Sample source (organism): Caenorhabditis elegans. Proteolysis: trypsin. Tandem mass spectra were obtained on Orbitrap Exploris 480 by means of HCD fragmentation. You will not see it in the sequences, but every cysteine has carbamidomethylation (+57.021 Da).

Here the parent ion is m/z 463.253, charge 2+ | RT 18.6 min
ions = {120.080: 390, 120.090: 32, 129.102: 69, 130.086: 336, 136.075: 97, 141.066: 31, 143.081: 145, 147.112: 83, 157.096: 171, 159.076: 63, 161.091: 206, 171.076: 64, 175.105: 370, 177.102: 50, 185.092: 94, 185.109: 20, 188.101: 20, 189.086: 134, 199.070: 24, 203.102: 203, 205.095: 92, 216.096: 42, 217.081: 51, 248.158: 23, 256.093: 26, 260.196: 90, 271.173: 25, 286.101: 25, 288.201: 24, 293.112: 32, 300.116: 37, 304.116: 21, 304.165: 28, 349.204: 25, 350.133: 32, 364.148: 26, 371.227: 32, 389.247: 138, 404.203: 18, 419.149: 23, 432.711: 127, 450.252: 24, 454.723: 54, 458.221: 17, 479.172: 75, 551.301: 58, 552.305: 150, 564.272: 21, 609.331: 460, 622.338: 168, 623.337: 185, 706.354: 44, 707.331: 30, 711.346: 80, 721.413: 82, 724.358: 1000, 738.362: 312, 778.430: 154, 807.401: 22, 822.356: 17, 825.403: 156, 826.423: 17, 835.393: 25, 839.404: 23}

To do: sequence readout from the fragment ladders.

The precursor ion at m/z 463.253 carries charge 2+, so its neutral mass is 924.491 Da.

y-ion ladder, read starting at the C-terminus, from H2O plus a proton (19.018):
y1 147.112: +128.094 = K
y2 248.158: +101.046 = T
y3 349.204: +101.046 = T
y4 450.252: +101.048 = T
y5 551.301: +101.049 = T
y6 622.338: +71.037 = A
y7 721.413: +99.075 = V
y8 778.430: +57.017 = G
How far from the last y ion to MH+? 147.07 = F

We read the b series from the N-terminus, starting from a proton (1.007):
b2 205.095: +204.088 = a gap (could be F + G, in either order)
b3 304.165: +99.070 = V

The peptide in the match is FGVATTTTK, at 924.492 Da by calculation.

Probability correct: 99%
Assigned peaks: imm F 120.080, y1-17 130.086, y6 622.338, y8 778.430, b2 205.095, y1 147.112, y7 721.413, y1-18 129.102, y5 551.301, a2 177.102, b3 304.165, y3 349.204, y4 450.252, y2 248.158